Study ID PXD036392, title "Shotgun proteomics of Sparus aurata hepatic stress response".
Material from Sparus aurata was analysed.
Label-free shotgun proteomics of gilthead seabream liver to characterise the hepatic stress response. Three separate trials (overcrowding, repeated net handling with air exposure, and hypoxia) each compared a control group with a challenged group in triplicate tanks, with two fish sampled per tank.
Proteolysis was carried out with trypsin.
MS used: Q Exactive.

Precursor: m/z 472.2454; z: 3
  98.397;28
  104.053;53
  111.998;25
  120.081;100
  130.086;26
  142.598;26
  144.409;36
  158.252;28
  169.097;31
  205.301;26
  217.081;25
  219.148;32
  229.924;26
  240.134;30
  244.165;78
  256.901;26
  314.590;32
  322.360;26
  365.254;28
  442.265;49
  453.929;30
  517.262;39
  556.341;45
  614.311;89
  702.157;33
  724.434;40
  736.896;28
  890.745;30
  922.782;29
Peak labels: y2 = 244.17 | y5 = 556.34 | y7 = 724.43 | y1-NH3 = 130.09 | a2 = 219.15 | internal-APA = 240.13 | Imm-F = 120.08
Leading candidate: FVDEEAPAAIQPK
Conf.: 90%
Other possibilities: none
Modifications: none
Formula: C64H99N15O21
Calculated mass: 1413.7140 Da
Precursor error: +0.3 ppm
Matched intensity: 32%
Bond coverage: 3 of 12
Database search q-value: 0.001
Protein match: Dolichyl-diphosphooligosaccharide--protein glycosyltransferase subunit 2 (RPN2, A0A671Z421)
Location: 505-517
Protein's organism: Sparus aurata
Order not shown by the fragments: F1-A6, P7-A8, A9-Q11, P12-K13